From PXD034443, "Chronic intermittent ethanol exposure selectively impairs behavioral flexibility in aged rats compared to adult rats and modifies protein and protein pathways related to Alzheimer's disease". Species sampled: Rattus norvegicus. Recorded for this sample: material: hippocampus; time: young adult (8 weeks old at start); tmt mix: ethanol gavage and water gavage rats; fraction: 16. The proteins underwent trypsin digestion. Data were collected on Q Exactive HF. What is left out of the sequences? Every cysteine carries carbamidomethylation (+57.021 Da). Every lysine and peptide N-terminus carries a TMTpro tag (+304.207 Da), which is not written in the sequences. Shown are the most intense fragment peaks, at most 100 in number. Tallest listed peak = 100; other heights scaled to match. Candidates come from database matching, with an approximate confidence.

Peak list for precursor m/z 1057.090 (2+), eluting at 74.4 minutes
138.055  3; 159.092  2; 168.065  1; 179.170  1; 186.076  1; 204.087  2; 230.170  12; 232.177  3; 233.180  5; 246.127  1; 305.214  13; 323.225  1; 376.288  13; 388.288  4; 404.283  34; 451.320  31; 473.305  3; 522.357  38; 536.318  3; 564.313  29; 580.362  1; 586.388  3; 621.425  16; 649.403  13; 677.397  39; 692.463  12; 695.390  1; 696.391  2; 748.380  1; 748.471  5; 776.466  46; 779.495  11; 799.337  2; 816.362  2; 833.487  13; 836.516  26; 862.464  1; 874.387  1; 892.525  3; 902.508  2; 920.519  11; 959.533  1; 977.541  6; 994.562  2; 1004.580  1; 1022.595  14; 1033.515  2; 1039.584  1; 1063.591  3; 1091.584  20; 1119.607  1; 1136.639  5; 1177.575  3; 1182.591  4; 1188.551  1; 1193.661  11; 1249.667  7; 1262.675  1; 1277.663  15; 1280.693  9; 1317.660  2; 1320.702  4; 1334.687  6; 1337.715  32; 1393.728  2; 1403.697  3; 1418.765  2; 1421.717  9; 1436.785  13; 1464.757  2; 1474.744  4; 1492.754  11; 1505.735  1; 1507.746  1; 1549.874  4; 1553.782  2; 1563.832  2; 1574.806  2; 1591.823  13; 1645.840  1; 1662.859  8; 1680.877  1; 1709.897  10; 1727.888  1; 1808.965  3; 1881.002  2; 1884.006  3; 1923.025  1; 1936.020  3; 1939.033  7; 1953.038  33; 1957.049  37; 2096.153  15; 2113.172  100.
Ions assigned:
y1 +K 451.32
y2 +A 522.36
y3 +V 621.43
y4 +A 692.46
y5 +S 779.50
y6 +G 836.52
y7 +W 1022.60
y8 +N 1136.64
y9 +G 1193.66
y10 +S 1280.69
y11 +G 1337.72
y12 +V 1436.79
y13 +I 1549.87
y14 +C 1709.90
b1 +V 404.28
b2 +C 564.31
b3 +I 677.40
b4 +V 776.47
b5 +G 833.49
b6 +S 920.52
b7 +G 977.54
b8 +N 1091.58
b9 +W 1277.66
b10 +G 1334.69
b11 +S 1421.72
b12 +A 1492.75
b13 +V 1591.82
b14 +A 1662.86
y7-H2O 1004.58
y8-NH3 1119.61
y10-H2O 1262.68
y12-H2O 1418.77
b6-H2O 902.51
b7-H2O 959.53
b10-NH3 1317.66
b11-H2O 1403.70
b12-H2O 1474.74
b13-NH3 1574.81
b14-NH3 1645.84
a1 376.29
a2 536.32
a3 649.40
a4 748.47
a6 892.53
a8 1063.59
a9 1249.67
a11 1393.73
a12 1464.76
a13 1563.83
parent 2113.17
imm. W 159.09
intact tag 305.21
Peptide matches:
1. VCIVGSGNWGSAVAK [0.99]
Chemical formula: C81[13C]14H155N21[15N]4O26S; Theoretical neutral mass: 2112.1647 Da; Backbone bonds with an ion: 14 of 14; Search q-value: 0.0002; Precursor neutral mass: 2112.165 Da; Order taken from the database: none